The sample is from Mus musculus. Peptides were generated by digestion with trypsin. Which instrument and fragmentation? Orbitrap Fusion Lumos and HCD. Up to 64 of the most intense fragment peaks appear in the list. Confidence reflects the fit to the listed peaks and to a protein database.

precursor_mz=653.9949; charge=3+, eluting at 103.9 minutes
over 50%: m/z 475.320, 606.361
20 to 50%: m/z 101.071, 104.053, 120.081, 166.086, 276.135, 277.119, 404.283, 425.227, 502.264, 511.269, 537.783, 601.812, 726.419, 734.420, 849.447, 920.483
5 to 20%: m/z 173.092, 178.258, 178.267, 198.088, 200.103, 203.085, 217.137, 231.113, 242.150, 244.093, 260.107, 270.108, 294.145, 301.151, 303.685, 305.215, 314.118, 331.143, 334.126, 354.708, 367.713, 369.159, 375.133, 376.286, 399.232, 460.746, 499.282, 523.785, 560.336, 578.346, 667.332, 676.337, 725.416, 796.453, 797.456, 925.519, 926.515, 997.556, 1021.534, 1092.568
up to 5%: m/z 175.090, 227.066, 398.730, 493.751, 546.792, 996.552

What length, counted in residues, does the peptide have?
It contains 15 residues.

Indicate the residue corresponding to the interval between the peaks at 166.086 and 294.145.
Gap: 128.059 | Match: glutamine (Q) | Residue mass: 128.059

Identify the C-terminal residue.
F, that is, phenylalanine.

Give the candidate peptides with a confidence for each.
(tmtpro)-VAMQDATAQMAMLQF 99%

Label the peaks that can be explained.
immonium Q = 101.071, immonium M = 104.053, immonium F = 120.081, y1 = 166.086, internal AT = 173.092, internal AM-28 = 175.090, internal AQ = 200.103, internal AM = 203.085, internal LQ = 242.150, internal QD = 244.093, internal MQ = 260.107, y2-18 = 276.135, y2-17 = 277.119, y2 = 294.145, internal TAQ = 301.151, cleaved tag = 305.215, internal AMQ = 331.143, internal MAM = 334.126, internal MQD = 375.133, a1 = 376.286, b1 = 404.283, b2 = 475.320, b3 = 606.361, b4 = 734.420, b5 = 849.447, b6 = 920.483, b7 = 1021.534, b8 = 1092.568

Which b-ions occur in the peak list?
b1, b2, b3, b4, b5, b6, b7 and b8.

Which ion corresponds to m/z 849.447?
m/z 849.447 = b5; the first 5 residues (VAMQD), charge 1+.

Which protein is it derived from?
Aconitate hydratase, mitochondrial (Aco2, Q99KI0), residues 96 to 110.

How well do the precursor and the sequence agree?
The calculated value is m/z 653.9936, and the resulting error is +2.0 ppm.